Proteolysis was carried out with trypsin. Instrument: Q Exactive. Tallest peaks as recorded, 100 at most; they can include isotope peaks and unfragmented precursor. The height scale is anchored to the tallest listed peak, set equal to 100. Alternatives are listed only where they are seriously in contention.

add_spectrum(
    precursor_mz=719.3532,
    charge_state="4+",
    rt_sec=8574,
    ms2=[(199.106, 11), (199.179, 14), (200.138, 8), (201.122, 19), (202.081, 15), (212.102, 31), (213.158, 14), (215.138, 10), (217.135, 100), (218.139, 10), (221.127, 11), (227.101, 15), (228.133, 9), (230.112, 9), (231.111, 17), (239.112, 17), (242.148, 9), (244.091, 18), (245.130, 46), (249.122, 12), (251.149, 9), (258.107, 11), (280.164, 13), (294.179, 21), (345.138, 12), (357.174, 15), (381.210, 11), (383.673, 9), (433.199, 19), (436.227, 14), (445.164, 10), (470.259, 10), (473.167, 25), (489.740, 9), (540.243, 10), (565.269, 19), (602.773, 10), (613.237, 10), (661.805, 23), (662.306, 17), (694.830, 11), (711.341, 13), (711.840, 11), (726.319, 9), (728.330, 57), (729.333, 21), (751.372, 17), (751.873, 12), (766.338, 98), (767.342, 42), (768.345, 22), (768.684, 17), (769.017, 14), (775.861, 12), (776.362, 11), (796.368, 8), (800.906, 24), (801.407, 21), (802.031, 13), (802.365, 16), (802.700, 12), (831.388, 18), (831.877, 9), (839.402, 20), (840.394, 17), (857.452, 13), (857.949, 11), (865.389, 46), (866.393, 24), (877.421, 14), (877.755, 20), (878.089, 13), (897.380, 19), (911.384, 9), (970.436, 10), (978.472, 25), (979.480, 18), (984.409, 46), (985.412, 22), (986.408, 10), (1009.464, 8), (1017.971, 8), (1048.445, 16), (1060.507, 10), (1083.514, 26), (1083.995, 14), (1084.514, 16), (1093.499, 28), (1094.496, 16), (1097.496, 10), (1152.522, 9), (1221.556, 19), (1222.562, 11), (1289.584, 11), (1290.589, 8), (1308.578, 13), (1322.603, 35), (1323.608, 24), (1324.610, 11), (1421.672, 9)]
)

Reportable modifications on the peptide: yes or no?
No modification to report.

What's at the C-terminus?
R = arginine.

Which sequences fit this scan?
IMLITHMQDLQEVTQDLHYENFR, probability 99%

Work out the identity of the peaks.
ion	m/z
y(3)+	436.227
y(4)+	565.269
y(5)+	728.330
y(6)+	865.389
y(6)++	433.199
y(7)+	978.472
y(7)++	489.740
y(8)+	1093.499
y(9)+	1221.556
y(10)+	1322.603
y(10)++	661.805
y(11)+	1421.672
y(11)++	711.341
y(12)++	775.861
y(16)++	1017.971
y(19)+++	802.031
y(21)+++	877.421
b(2)+	245.130
y(9)-NH3++	602.773
y(16)-NH3++	1009.464
a(2)+	217.135
internal TQD	345.138
internal QDL	357.174
internal LQEV	470.259
a(2)+ iso1	218.139
y(10)++ iso1	662.306
y(11)++ iso1	711.840
y(5)+ iso1	729.333
y(12)++ iso1	776.362
y(19)+++ iso1	802.365
y(19)+++ iso2	802.700
y(6)+ iso1	866.393
y(21)+++ iso1	877.755
y(21)+++ iso2	878.089
y(7)+ iso1	979.480
y(8)+ iso1	1094.496
y(9)+ iso1	1222.562
y(10)+ iso1	1323.608
y(10)+ iso2	1324.610

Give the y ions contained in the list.
y3, y4, y5, y6, y7, y8, y9, y10, y11, y12, y16, y19 and y21.

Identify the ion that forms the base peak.
Peak m/z 217.135 -> a(2)+: the first 2 residues (IM), charge 1+, minus CO.